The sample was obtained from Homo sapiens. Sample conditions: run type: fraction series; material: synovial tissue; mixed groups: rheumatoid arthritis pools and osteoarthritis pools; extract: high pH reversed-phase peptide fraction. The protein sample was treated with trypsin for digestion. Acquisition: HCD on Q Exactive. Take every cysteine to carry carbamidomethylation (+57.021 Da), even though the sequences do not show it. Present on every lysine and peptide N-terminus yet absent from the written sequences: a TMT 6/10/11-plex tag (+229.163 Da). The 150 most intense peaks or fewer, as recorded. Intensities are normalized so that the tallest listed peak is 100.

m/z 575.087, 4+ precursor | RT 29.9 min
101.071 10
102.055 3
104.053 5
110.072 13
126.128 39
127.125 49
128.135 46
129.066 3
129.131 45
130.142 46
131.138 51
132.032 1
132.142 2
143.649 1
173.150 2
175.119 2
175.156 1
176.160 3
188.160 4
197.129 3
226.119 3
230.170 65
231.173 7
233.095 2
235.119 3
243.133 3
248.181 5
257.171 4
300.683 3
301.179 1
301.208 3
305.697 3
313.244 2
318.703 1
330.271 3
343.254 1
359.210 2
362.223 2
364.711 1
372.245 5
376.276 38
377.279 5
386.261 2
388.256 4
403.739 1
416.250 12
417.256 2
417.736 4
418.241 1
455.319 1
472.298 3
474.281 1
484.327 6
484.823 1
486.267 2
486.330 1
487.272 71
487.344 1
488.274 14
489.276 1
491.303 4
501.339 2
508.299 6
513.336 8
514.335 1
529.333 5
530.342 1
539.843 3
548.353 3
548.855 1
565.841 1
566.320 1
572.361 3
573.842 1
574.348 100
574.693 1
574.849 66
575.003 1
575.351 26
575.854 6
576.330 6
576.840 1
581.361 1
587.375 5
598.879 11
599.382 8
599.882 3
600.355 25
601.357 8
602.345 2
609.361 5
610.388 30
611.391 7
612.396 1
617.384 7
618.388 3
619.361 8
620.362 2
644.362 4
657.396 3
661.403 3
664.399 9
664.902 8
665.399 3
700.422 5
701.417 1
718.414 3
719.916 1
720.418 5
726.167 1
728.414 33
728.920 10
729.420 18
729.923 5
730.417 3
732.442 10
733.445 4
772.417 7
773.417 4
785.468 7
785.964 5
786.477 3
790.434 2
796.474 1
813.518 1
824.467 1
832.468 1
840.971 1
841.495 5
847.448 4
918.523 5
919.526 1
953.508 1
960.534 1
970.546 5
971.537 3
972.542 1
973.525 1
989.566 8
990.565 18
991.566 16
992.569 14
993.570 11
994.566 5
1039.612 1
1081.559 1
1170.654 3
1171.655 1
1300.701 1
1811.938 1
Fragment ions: 376.276 y1 +K, 513.336 y2 +H, 257.171 y2++, 610.388 y3 +P, 305.697 y3++, 484.327 y4++ +K, 548.353 y5++ +Q, 598.879 y6++ +T, 664.399 y7++ +M, 785.468 y9++ +LE, 301.208 b1 +A, 372.245 b2 +A, 487.272 b3 +D, 600.355 b4 +L, 728.414 b5 +Q, 841.495 b6 +L, 970.546 b7 +E, 539.843 y5-NH3++, 719.916 y8-H2O++, 840.971 y10-NH3++, 824.467 b6-NH3, 953.508 b7-NH3, 572.361 a4, 700.422 a5, 233.095 int(MT), 235.119 int(PH), 243.133 int(LE), 455.319 int(KP), 587.375 int(TQK), 718.414 int(MTQK), 101.071 imm(Q), 102.055 imm(E), 104.053 imm(M), 110.072 imm(H), 230.170 intact tag, 126.128 tag reporter, 127.125 tag reporter, 128.135 tag reporter, 129.131 tag reporter, 130.142 tag reporter, 131.138 tag reporter, 132.142 tag reporter isotope, 231.173 intact tag isotope, 377.279 y1 isotope, 488.274 b3 isotope, 489.276 b3 2nd isotope, 514.335 y2 isotope, 548.855 y5++ isotope, 599.382 y6++ isotope, 599.882 y6++ 2nd isotope, 601.357 b4 isotope, 611.391 y3 isotope, 612.396 y3 2nd isotope, 664.902 y7++ isotope, 665.399 y7++ 2nd isotope, 729.420 b5 isotope, 730.417 b5 2nd isotope, 785.964 y9++ isotope
Rank 1: AADLQLEMTQKPHK (99%)
Modified residues: only the fixed ones | Elemental formula: C93[13C]12H176N23[15N]3O28S | Monoisotopic mass: 2296.3182 Da | Bonds covered: 13 of 13 | Protein match: Branched-chain-amino-acid aminotransferase, mitochondrial (BCAT2, O15382) | Location: 34-47 | Taxon: Homo sapiens | Order not fixed by the main ion series: none